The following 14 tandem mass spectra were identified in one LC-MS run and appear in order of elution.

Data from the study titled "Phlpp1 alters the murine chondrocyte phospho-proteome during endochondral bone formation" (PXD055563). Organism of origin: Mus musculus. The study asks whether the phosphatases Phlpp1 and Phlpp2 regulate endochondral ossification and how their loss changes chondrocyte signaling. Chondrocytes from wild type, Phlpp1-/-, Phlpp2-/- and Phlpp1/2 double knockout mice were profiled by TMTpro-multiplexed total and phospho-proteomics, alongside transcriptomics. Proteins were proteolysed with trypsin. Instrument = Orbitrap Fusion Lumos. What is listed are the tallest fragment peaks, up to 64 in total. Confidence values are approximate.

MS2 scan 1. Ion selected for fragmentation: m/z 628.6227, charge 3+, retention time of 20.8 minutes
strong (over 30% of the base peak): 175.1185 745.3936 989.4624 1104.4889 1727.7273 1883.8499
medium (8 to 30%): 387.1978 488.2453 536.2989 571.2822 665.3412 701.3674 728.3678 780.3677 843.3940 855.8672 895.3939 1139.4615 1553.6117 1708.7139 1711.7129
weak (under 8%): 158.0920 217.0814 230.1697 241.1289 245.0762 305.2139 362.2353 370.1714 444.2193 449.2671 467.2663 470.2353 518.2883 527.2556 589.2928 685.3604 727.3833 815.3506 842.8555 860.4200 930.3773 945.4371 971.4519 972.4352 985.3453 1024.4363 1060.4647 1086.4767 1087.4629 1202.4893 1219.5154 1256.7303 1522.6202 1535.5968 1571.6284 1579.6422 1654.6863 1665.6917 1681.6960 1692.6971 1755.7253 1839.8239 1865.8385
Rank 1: [TMTpro]-GSSEDDEDTRTPDR
Confidence in the match: 99%
Theoretical neutral mass: 1882.8465 Da
Fragment ions: 158.0920 [y(1)-NH3] | 175.1185 [y(1)] | 217.0814 [SE internal] | 245.0762 [ED internal] | 305.2139 [cleaved tag] | 362.2353 [b(1)] | 370.1714 [y(3)-NH3] | 387.1978 [y(3)] | 449.2671 [b(2)] | 470.2353 [y(4)-H2O] | 488.2453 [y(4)] | 518.2883 [b(3)-H2O] | 536.2989 [b(3)] | 665.3412 [b(4)] | 727.3833 [y(6)-H2O] | 728.3678 [y(6)-NH3] | 745.3936 [y(6)] | 780.3677 [b(5)] | 843.3940 [y(7)-NH3] | 860.4200 [y(7)] | 895.3939 [b(6)] | 971.4519 [y(8)-H2O] | 972.4352 [y(8)-NH3] | 989.4624 [y(8)] | 1024.4363 [b(7)] | 1086.4767 [y(9)-H2O] | 1087.4629 [y(9)-NH3] | 1104.4889 [y(9)] | 1139.4615 [b(8)] | 1202.4893 [y(10)-NH3] | 1219.5154 [y(10)] | 1522.6202 [y(13)] | 1692.6971 [b(13)-NH3] | 1883.8499 [precursor]

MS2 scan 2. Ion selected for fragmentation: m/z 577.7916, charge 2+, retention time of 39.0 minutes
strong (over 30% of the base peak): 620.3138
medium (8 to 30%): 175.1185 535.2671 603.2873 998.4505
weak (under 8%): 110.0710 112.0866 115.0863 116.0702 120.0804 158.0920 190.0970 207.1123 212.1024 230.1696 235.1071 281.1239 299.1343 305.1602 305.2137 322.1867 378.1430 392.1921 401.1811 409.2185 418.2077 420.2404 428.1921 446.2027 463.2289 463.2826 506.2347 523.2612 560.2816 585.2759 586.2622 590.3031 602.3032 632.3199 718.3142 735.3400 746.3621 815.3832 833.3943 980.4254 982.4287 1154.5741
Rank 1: [TMTpro]-DDPNSFR
Confidence in the match: 99%
Theoretical neutral mass: 1153.5688 Da
Fragment ions: 112.0866 [immonium R-NH3] | 120.0804 [immonium F] | 158.0920 [y(1)-NH3] | 175.1185 [y(1)] | 207.1123 [SF-CO internal] | 212.1024 [PN internal] | 235.1071 [SF internal] | 281.1239 [PNS-H2O internal] | 299.1343 [PNS internal] | 305.1602 [y(2)-NH3] | 305.2137 [cleaved tag] | 322.1867 [y(2)] | 392.1921 [y(3)-NH3] | 409.2185 [y(3)] | 420.2404 [b(1)] | 446.2027 [PNSF internal] | 506.2347 [y(4)-NH3] | 523.2612 [y(4)] | 535.2671 [b(2)] | 602.3032 [y(5)-H2O] | 603.2873 [y(5)-NH3] | 620.3138 [y(5)] | 632.3199 [b(3)] | 718.3142 [y(6)-NH3] | 735.3400 [y(6)] | 746.3621 [b(4)] | 815.3832 [b(5)-H2O] | 833.3943 [b(5)] | 1154.5741 [precursor]

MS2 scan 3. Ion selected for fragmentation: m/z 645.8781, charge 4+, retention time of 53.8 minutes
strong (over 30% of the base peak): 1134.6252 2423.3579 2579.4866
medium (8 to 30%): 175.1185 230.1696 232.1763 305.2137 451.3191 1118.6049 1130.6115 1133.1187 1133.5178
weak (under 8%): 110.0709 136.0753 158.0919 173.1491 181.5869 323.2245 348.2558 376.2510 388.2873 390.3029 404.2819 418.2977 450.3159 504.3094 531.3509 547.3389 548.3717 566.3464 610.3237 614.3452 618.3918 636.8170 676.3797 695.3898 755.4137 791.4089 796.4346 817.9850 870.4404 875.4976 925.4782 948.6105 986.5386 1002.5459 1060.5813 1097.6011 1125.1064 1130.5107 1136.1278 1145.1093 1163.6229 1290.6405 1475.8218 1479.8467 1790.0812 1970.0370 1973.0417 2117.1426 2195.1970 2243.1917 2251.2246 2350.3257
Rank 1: [TMTpro]-IEEDK[TMTpro]K[TMTpro]ETEDK[TMTpro]
Confidence in the match: 90%
Theoretical neutral mass: 2579.4800 Da
Fragment ions: 305.2137 [cleaved tag] | 390.3029 [a(1)] | 418.2977 [b(1)] | 451.3191 [y(1)] | 547.3389 [b(2)] | 566.3464 [y(2)] | 676.3797 [b(3)] | 695.3898 [y(3)] | 791.4089 [b(4)] | 796.4346 [y(4)] | 925.4782 [y(5)] | 1790.0812 [y(7)]

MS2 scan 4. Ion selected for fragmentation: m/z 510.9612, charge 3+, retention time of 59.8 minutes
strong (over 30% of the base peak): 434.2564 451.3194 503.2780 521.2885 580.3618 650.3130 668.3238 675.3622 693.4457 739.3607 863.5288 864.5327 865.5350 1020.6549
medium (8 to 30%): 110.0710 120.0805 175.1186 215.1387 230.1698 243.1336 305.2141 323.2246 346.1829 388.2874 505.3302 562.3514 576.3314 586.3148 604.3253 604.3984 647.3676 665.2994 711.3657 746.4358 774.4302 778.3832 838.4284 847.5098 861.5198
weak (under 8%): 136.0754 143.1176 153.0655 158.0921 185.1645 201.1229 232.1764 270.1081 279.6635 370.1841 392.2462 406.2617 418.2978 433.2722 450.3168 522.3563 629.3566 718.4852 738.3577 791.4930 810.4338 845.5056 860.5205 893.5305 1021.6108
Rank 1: [TMTpro]-ESM[Oxidation]AVLEK[TMTpro]
Confidence in the match: 99%
Theoretical neutral mass: 1529.8620 Da
Fragment ions: 215.1387 [LE-CO internal] | 243.1336 [LE internal] | 305.2141 [cleaved tag] | 406.2617 [a(1)] | 434.2564 [b(1)] | 451.3194 [y(1)] | 503.2780 [b(2)-H2O] | 521.2885 [b(2)] | 562.3514 [y(2)-H2O] | 580.3618 [y(2)] | 604.3253 [b(3)-CH4SO] | 650.3130 [b(3)-H2O] | 668.3238 [b(3)] | 675.3622 [b(4)-CH4SO] | 693.4457 [y(3)] | 711.3657 [a(4)] | 739.3607 [b(4)] | 774.4302 [b(5)-CH4SO] | 810.4338 [a(5)] | 838.4284 [b(5)]

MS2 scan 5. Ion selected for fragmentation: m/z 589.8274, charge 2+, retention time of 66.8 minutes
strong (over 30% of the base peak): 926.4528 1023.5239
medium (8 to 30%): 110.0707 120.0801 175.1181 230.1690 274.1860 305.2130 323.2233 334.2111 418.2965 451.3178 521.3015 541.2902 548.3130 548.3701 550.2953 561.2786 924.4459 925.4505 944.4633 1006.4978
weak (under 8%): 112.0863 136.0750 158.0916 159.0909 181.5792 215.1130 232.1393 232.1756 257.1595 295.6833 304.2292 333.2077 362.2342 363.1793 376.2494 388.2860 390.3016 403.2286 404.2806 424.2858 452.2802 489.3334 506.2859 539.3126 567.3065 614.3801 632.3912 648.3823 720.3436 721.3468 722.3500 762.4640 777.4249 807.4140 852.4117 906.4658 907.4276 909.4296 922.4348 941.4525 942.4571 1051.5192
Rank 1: [TMTpro]-GWVEEVR
Confidence in the match: 90%
Theoretical neutral mass: 1177.6416 Da
Fragment ions: 112.0863 [immonium R-NH3] | 158.0916 [y(1)-NH3] | 159.0909 [immonium W] | 175.1181 [y(1)] | 257.1595 [y(2)-NH3] | 274.1860 [y(2)] | 305.2130 [cleaved tag] | 362.2342 [b(1)] | 403.2286 [y(3)] | 548.3130 [b(2)]

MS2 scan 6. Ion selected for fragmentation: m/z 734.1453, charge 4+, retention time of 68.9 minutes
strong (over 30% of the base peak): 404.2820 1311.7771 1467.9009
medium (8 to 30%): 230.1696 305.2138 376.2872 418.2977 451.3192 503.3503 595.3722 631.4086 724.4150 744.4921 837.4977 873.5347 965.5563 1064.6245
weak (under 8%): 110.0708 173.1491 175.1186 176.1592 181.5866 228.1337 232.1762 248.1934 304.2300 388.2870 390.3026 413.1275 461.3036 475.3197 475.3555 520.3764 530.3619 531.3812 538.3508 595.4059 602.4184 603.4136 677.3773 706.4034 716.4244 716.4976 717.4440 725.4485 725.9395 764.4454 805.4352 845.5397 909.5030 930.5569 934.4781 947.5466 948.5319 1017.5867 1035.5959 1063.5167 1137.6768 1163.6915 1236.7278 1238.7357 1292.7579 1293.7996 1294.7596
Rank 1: [TMTpro]-LGSDGAEESM[Oxidation]ETLPK[TMTpro]PSEK[TMTpro]
Confidence in the match: 90%
Theoretical neutral mass: 2932.5521 Da
Fragment ions: 305.2138 [cleaved tag] | 390.3026 [a(1)] | 418.2977 [b(1)] | 451.3192 [y(1)] | 475.3197 [b(2)] | 677.3773 [b(4)] | 764.4454 [y(4)] | 805.4352 [b(6)] | 934.4781 [b(7)] | 1063.5167 [b(8)] | 1293.7996 [y(6)]
Probable second peptide in the scan: [TMTpro]-VVQLEGSK[TMTpro] (2+), giving 503.3503 [b(2)] | 538.3508 [y(2)] | 595.3722 [y(3)] | 631.4086 [b(3)] | 724.4150 [y(4)] | 744.4921 [b(4)] | 837.4977 [y(5)] | 873.5347 [b(5)] | 930.5569 [b(6)] | 965.5563 [y(6)] | 1017.5867 [b(7)] | 1064.6245 [y(7)]

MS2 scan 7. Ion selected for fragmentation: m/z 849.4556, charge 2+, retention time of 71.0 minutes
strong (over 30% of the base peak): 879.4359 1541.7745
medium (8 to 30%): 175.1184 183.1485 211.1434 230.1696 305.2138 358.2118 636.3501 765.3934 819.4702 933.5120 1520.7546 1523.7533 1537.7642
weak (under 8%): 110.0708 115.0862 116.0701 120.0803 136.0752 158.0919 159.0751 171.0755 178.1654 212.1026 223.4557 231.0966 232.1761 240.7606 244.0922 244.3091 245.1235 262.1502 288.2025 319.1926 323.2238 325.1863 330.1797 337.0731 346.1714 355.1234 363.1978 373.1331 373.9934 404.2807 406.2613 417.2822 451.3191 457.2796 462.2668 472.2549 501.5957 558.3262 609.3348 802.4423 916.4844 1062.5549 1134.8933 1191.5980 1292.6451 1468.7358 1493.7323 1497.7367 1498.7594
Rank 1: [TMTpro]-TTEENPIFVTSR
Confidence in the match: 99%
Theoretical neutral mass: 1696.8957 Da
Fragment ions: 120.0803 [immonium F] | 158.0919 [y(1)-NH3] | 175.1184 [y(1)] | 245.1235 [y(2)-NH3] | 262.1502 [y(2)] | 305.2138 [cleaved tag] | 325.1863 [NPI internal] | 346.1714 [y(3)-NH3] | 355.1234 [EEN-H2O internal] | 358.2118 [PIF internal] | 363.1978 [y(3)] | 373.1331 [EEN internal] | 406.2613 [b(1)] | 457.2796 [PIFV internal] | 462.2668 [y(4)] | 472.2549 [NPIF internal] | 558.3262 [PIFVT internal] | 609.3348 [y(5)] | 636.3501 [b(3)] | 765.3934 [b(4)] | 802.4423 [y(7)-NH3] | 819.4702 [y(7)] | 879.4359 [b(5)] | 916.4844 [y(8)-NH3] | 933.5120 [y(8)] | 1062.5549 [y(9)] | 1191.5980 [y(10)] | 1292.6451 [y(11)]

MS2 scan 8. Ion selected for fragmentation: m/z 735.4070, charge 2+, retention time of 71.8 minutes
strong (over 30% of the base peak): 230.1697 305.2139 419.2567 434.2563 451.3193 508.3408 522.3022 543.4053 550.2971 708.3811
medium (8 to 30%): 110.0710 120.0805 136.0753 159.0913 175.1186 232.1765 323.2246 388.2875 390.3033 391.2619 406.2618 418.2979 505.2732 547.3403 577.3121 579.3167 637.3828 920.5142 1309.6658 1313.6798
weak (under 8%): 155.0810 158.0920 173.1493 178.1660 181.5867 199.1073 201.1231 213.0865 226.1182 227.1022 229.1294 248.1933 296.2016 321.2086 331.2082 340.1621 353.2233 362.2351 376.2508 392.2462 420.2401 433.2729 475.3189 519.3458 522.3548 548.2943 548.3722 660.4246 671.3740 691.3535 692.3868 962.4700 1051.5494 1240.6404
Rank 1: [TMTpro]-NMWPEGK[TMTpro]
Confidence in the match: 90%
Theoretical neutral mass: 1468.7994 Da
Fragment ions: 159.0913 [immonium W] | 199.1073 [PE-CO internal] | 227.1022 [PE internal] | 305.2139 [cleaved tag] | 391.2619 [a(1)] | 419.2567 [b(1)] | 451.3193 [y(1)] | 508.3408 [y(2)] | 522.3022 [a(2)] | 550.2971 [b(2)] | 637.3828 [y(3)] | 708.3811 [a(3)] | 920.5142 [y(5)] | 962.4700 [b(5)] | 1051.5494 [y(6)]

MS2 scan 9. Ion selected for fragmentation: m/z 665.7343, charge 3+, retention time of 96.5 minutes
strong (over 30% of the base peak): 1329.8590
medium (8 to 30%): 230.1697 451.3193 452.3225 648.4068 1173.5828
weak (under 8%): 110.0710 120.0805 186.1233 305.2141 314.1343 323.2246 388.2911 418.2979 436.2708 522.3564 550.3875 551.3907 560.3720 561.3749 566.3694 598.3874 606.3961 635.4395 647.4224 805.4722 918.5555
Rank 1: [TMTpro]-SVSLNLLQTHFK[TMTpro]
Confidence in the match: 90%
Theoretical neutral mass: 1994.1810 Da
Fragment ions: 110.0710 [immonium H] | 120.0805 [immonium F] | 305.2141 [cleaved tag] | 451.3193 [y(1)] | 598.3874 [y(2)] | 805.4722 [b(5)] | 918.5555 [b(6)]

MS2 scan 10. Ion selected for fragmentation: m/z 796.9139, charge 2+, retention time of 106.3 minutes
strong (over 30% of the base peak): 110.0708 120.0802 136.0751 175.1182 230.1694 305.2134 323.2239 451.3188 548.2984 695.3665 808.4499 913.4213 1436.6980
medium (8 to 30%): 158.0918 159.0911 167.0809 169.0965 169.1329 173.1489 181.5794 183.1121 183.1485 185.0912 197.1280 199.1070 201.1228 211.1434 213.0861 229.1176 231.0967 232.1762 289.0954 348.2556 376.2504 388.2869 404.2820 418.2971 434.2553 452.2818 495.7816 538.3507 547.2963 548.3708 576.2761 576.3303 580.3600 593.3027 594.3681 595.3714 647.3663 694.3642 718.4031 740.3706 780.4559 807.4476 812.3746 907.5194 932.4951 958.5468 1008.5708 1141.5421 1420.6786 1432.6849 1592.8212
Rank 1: [TMTpro]-FC[Carbamidomethyl]QFLPSFSR
Confidence in the match: 90%
Theoretical neutral mass: 1591.8142 Da
Fragment ions: 120.0802 [immonium F] | 158.0918 [y(1)-NH3] | 175.1182 [y(1)] | 305.2134 [cleaved tag] | 452.2818 [b(1)] | 576.2761 [y(5)-NH3] | 593.3027 [y(5)] | 740.3706 [b(3)] | 1141.5421 [y(9)] | 1592.8212 [precursor]

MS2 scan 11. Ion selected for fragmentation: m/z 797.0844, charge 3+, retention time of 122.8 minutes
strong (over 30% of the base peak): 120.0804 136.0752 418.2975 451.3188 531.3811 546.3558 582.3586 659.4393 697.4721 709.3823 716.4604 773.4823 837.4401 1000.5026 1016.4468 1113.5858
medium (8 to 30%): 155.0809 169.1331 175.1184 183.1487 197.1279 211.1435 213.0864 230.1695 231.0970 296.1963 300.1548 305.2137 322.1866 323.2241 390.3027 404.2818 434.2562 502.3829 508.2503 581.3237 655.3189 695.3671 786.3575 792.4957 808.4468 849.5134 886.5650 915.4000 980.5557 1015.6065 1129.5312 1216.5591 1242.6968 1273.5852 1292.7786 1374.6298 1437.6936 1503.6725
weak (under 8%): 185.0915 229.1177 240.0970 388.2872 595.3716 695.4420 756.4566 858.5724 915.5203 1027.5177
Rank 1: [TMTpro]-LLQGGIETGSITEMFGEFR
Confidence in the match: 99%
Theoretical neutral mass: 2388.2320 Da
Fragment ions: 120.0804 [immonium F] | 175.1184 [y(1)] | 213.0864 [ET-H2O internal] | 231.0970 [ET internal] | 300.1548 [GIE internal] | 305.2137 [cleaved tag] | 322.1866 [y(2)] | 390.3027 [a(1)] | 418.2975 [b(1)] | 508.2503 [y(4)] | 531.3811 [b(2)] | 655.3189 [y(5)] | 659.4393 [b(3)] | 716.4604 [b(4)] | 756.4566 [b(5)-NH3] | 773.4823 [b(5)] | 786.3575 [y(6)] | 858.5724 [a(6)] | 886.5650 [b(6)] | 915.4000 [y(7)] | 1015.6065 [b(7)] | 1016.4468 [y(8)] | 1129.5312 [y(9)] | 1216.5591 [y(10)] | 1242.6968 [b(10)-H2O] | 1273.5852 [y(11)] | 1374.6298 [y(12)] | 1503.6725 [y(13)]

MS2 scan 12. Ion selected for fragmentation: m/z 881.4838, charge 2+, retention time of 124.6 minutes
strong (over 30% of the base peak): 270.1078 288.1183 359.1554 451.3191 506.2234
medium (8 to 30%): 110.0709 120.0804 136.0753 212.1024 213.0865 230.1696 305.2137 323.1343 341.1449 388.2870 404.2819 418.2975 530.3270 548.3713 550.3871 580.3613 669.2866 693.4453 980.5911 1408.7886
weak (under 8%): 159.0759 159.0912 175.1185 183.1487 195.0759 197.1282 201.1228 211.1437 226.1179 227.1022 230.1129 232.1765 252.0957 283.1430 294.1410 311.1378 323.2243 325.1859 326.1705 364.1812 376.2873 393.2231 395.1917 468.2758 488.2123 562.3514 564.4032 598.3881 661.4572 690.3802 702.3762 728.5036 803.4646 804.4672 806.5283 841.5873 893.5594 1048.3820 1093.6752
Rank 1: [Acetyl]-STGAFYISSLLEK[TMTpro]
Confidence in the match: 99%
Theoretical neutral mass: 1760.9521 Da
Fragment ions: 120.0804 [immonium F] | 136.0753 [immonium Y] | 159.0759 [TG internal] | 201.1228 [IS internal] | 212.1024 [TGA-H2O internal] | 213.0865 [b(2)-H2O] | 230.1129 [TGA internal] | 270.1078 [b(3)-H2O] | 283.1430 [FY-CO internal] | 288.1183 [b(3)] | 305.2137 [cleaved tag] | 311.1378 [FY internal] | 341.1449 [b(4)-H2O] | 359.1554 [b(4)] | 451.3191 [y(1)] | 488.2123 [b(5)-H2O] | 506.2234 [b(5)] | 562.3514 [y(2)-H2O] | 580.3613 [y(2)] | 669.2866 [b(6)] | 693.4453 [y(3)] | 806.5283 [y(4)] | 893.5594 [y(5)] | 980.5911 [y(6)] | 1093.6752 [y(7)]

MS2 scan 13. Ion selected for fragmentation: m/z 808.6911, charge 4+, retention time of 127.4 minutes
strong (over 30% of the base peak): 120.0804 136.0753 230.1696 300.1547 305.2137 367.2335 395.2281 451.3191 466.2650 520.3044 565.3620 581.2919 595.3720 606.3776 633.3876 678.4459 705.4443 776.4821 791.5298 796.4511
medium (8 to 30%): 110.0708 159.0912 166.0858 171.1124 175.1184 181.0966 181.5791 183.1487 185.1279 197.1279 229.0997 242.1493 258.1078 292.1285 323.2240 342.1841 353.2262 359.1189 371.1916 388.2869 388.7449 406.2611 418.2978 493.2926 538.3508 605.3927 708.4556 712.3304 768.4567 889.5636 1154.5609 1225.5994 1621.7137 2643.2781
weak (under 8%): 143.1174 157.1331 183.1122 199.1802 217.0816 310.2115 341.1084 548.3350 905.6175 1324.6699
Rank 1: [TMTpro]-TNLYQDDAVTGEAAGLALGLVM[Oxidation]LGSK[TMTpro]
Confidence in the match: 90%
Theoretical neutral mass: 3230.7354 Da
Fragment ions: 136.0753 [immonium Y] | 242.1493 [AGL internal] | 258.1078 [GEA internal] | 305.2137 [cleaved tag] | 359.1189 [QDD internal] | 406.2611 [b(1)] | 451.3191 [y(1)] | 520.3044 [b(2)] | 538.3508 [y(2)] | 595.3720 [y(3)] | 605.3927 [a(3)] | 633.3876 [b(3)] | 708.4556 [y(4)] | 768.4567 [a(4)] | 796.4511 [b(4)] | 1154.5609 [b(7)] | 1225.5994 [b(8)] | 1324.6699 [b(9)]

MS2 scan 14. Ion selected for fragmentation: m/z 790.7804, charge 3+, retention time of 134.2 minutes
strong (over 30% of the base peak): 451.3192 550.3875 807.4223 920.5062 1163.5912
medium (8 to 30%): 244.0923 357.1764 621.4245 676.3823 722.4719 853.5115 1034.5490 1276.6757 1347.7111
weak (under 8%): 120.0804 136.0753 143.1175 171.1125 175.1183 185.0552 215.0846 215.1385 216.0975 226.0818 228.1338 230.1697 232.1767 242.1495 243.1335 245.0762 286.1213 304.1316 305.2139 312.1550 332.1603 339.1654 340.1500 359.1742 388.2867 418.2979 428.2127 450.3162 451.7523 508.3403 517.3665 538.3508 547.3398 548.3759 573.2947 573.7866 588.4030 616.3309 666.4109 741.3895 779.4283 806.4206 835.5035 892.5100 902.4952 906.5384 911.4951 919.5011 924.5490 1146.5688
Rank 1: [TMTpro]-LEEMINELAVAMTAVK[TMTpro]
Confidence in the match: 99%
Theoretical neutral mass: 2369.3195 Da
Fragment ions: 143.1175 [AV-CO internal] | 171.1125 [AV internal] | 215.1385 [EL-CO internal] | 216.0975 [NE-CO internal] | 226.0818 [NE-H2O internal] | 228.1338 [IN internal] | 242.1495 [AVA internal] | 243.1335 [EL internal] | 244.0923 [NE internal] | 286.1213 [AMT-H2O internal] | 304.1316 [AMT internal] | 305.2139 [cleaved tag] | 339.1654 [INE-H2O internal] | 357.1764 [INE internal] | 359.1742 [MIN internal] | 418.2979 [b(1)] | 428.2127 [NELA internal] | 451.3192 [y(1)] | 547.3398 [b(2)] | 550.3875 [y(2)] | 621.4245 [y(3)] | 676.3823 [b(3)] | 722.4719 [y(4)] | 779.4283 [a(4)] | 807.4223 [b(4)] | 835.5035 [y(5)-H2O] | 853.5115 [y(5)] | 892.5100 [a(5)] | 902.4952 [b(5)-H2O] | 906.5384 [y(6)-H2O] | 920.5062 [b(5)] | 924.5490 [y(6)] | 1034.5490 [b(6)] | 1146.5688 [b(7)-NH3] | 1163.5912 [b(7)] | 1276.6757 [b(8)] | 1347.7111 [b(9)]